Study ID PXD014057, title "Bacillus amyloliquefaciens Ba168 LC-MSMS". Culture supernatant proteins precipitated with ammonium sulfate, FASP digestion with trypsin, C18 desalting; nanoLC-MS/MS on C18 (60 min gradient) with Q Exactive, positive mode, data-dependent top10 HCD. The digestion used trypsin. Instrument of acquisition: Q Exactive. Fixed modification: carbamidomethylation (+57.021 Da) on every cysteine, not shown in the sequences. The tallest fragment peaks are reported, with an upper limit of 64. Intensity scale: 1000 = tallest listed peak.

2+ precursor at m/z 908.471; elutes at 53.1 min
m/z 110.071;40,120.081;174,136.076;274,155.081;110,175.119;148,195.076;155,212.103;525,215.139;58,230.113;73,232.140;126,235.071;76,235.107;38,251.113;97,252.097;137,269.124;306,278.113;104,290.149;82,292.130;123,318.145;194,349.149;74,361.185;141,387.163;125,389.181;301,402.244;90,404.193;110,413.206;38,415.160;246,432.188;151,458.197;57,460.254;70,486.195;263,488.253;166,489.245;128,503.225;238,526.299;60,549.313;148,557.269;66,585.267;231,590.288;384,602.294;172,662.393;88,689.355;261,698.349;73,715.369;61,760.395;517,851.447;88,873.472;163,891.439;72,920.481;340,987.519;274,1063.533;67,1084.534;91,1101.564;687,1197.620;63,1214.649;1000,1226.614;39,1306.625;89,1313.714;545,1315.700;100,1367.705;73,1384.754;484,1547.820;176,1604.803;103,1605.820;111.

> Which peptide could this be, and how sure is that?
1) NPGYAVLNNIAVTQEGR	99%

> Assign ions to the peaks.
y1 175.12
y2 232.14
y3 361.19
y4 489.25
y5 590.29
y6 689.36
y7 760.40
y8 873.47
y9 987.52
y10 1101.56
y11 1214.65
y12 1313.71
y13 1384.75
y14 1547.82
y16^2 851.45
b2 212.10
b3 269.12
b4 432.19
b5 503.23
b6 602.29
b7 715.37
y10-NH3 1084.53
y11-NH3 1197.62
b2-NH3 195.08
b3-H2O 251.11
b3-NH3 252.10
b4-NH3 415.16
b5-NH3 486.20
b6-NH3 585.27
b7-NH3 698.35
a4 404.19
int(PG) 155.08
int(TQ) 230.11
int(YA) 235.11
int(GYA) 292.13
int(PGY) 318.15
int(PGYA) 389.18
int(PGYAV) 488.25
imm. Y 136.08

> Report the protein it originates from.
Heme-degrading oxygenase HmoB (hmoB, A0AAP3YEU2), residues 63 to 79 (shared; other genes: 1).

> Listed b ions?
b2, b3, b4, b5, b6 and b7.

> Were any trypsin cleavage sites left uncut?
No.